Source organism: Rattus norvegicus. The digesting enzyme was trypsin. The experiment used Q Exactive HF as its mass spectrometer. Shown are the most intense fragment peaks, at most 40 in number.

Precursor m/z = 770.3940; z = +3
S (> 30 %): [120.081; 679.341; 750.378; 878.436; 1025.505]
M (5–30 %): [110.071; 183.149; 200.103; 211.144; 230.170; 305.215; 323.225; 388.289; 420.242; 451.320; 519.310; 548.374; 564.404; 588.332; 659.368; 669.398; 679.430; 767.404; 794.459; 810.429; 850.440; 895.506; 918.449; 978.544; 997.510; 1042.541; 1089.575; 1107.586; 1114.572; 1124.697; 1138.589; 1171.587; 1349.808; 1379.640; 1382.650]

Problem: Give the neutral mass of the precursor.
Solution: That works out to 2308.160 Da: (m/z − 1.00728) × 3.

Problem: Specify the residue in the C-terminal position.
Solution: Leucine or isoleucine (L/I).

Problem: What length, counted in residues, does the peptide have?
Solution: Number of residues: 14.

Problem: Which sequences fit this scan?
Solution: [TMTpro]-DVC[Carbamidomethyl]AQFLEM[Oxidation]TDDK[TMTpro]L (very strong, 99%)

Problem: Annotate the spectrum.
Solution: 878.436 (b5), 120.081 (Imm-F), 679.341 (b3), 750.378 (b4), 1025.505 (b6), 895.506 (y5), 794.459 (y4), 564.404 (y2), 519.310 (b2), 679.430 (y3), 305.215 (cleaved tag), 420.242 (b1), 1107.586 (y7-64), 978.544 (y6-64), 1138.589 (b7), 850.440 (a5), 997.510 (a6), 200.103 (AQ internal), 1171.587 (y7), 1042.541 (y6)

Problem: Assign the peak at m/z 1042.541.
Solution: The signal at m/z 1042.541 is annotated y6: the last 6 residues (MTDDKL), charge 1+.